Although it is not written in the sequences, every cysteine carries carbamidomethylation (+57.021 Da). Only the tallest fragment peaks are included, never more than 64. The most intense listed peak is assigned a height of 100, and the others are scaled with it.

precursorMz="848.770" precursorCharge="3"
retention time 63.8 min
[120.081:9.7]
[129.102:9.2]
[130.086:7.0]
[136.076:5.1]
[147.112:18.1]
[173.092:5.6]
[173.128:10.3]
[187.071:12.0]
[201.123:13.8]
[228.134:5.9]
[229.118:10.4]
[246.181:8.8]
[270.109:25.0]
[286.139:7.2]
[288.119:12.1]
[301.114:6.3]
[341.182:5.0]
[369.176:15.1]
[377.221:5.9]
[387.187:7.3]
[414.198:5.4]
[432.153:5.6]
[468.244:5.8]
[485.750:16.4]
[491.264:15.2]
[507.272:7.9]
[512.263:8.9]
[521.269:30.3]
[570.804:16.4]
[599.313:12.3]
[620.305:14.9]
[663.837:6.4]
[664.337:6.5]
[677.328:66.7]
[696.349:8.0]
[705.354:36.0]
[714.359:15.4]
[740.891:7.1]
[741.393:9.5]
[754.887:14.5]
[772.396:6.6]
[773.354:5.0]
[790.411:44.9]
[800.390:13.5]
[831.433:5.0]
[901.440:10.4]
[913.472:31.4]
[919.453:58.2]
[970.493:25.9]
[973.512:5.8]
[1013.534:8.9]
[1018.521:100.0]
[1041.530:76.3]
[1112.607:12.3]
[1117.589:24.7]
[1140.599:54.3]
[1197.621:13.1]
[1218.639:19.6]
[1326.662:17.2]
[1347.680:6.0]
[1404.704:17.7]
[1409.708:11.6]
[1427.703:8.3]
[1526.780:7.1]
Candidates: {"ATEGGREVLGAVGETVVEIGENMVK": "99%"}
Modifications: none; Molecular formula: C107H182N30O39S; Calculated mass: 2543.2901 Da; Share of listed intensity explained: 92%; Residues the ladder does not order: A1-T2, E3-V8
Annotation: 129.102 (y1-H2O) | 130.086 (y1-NH3) | 147.112 (y1) | 173.092 (b2) | 173.128 (internal TV-CO) | 187.071 (internal EG) | 201.123 (internal TV) | 228.134 (internal GAV) | 229.118 (internal EV) | 246.181 (y2) | 270.109 (internal TEG-H2O) | 286.139 (internal VGE) | 288.119 (internal TEG) | 301.114 (internal GEN) | 377.221 (y3) | 387.187 (internal VGET) | 414.198 (internal IGEN) | 432.153 (internal GENM) | 485.750 (b10^2+) | 491.264 (y4) | 512.263 (b11-H2O^2+) | 521.269 (b11^2+) | 570.804 (b12^2+) | 599.313 (b13^2+) | 620.305 (y5) | 663.837 (b14^2+) | 664.337 (b14^2+ M+1) | 677.328 (y6) | 705.354 (b15-H2O^2+) | 714.359 (b15^2+) | 754.887 (b16-H2O^2+) | 772.396 (y7-H2O) | 790.411 (y7) | 800.390 (b8) | 901.440 (y8-H2O) | 913.472 (b9) | 919.453 (y8) | 970.493 (b10) | 1013.534 (a11) | 1018.521 (y9) | 1041.530 (b11) | 1112.607 (a12) | 1117.589 (y10) | 1140.599 (b12) | 1197.621 (b13) | 1218.639 (y11) | 1326.662 (b14) | 1347.680 (y12) | 1404.704 (y13) | 1409.708 (b15-H2O) | 1427.703 (b15) | 1526.780 (b16)

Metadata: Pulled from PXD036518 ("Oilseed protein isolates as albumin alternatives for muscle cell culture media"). Alkaline extraction (pH 12.5), acid precipitation (pH 4.5), resolubilization at pH 7.2, 3 kDa ultrafiltration; DTT/IAA, S-trap trypsin digestion; nanoLC C18 100-min gradient, Orbitrap Exploris 480 DDA. Protease for the digest: trypsin. The instrument in this experiment was Orbitrap Exploris 480; ions were fragmented by HCD.